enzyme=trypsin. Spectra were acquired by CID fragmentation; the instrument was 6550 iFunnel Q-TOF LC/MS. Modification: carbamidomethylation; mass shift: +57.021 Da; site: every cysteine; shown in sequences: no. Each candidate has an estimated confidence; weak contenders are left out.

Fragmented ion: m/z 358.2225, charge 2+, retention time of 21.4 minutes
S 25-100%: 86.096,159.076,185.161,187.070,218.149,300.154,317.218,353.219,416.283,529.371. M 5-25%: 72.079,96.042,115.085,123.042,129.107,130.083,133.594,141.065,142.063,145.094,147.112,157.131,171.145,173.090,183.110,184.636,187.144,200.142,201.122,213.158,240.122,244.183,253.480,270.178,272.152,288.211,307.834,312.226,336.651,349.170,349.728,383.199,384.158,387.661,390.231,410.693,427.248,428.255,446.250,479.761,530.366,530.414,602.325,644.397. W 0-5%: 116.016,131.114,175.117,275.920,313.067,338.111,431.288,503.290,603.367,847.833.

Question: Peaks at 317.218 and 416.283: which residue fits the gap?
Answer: The gap is 99.065, which matches valine (V), residue mass 99.068.

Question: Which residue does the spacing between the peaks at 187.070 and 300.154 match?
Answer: The distance between the peaks is 113.084, which fits the residue mass of leucine or isoleucine (L/I), 113.084.

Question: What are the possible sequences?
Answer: ADIVVAK
Assignment confidence: high, 99%

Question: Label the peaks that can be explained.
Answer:
147.112: y1
218.149: y2
317.218: y3
416.283: y4
529.371: y5
644.397: y6
187.070: b2
300.154: b3
201.122: y2-17
159.076: a2
213.158: internal IV
270.178: internal VVA
312.226: internal IVV
72.079: imm. V
86.096: imm. L/I

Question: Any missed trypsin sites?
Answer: Missed cleavages: none.

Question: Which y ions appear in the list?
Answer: y1, y2, y3, y4, y5 and y6.

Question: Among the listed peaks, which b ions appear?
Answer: b2 and b3.

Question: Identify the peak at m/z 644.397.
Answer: The ion at m/z 644.397 is y6, corresponding to the last 6 residues (DIVVAK), charge 1+.